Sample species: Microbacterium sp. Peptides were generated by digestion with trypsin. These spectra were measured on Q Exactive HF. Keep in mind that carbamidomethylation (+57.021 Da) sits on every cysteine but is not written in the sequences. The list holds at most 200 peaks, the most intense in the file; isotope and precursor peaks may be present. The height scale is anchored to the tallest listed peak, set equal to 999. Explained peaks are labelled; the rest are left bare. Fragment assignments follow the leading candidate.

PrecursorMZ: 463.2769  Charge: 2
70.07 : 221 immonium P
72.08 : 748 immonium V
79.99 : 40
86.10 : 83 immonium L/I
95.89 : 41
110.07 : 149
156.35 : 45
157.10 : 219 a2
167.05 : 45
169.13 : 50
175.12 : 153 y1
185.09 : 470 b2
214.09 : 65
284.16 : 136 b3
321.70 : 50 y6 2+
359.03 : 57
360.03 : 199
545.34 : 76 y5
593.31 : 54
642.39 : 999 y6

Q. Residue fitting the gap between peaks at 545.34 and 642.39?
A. The distance between the peaks is 97.05, which fits the residue mass of proline (P), 97.05.

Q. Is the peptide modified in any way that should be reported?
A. No.

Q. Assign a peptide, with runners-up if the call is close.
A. SPVPGTLVR
Conf.: secure, 99%

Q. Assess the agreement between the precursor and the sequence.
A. From the calculated m/z, 463.2769, an error of 0.0 ppm follows.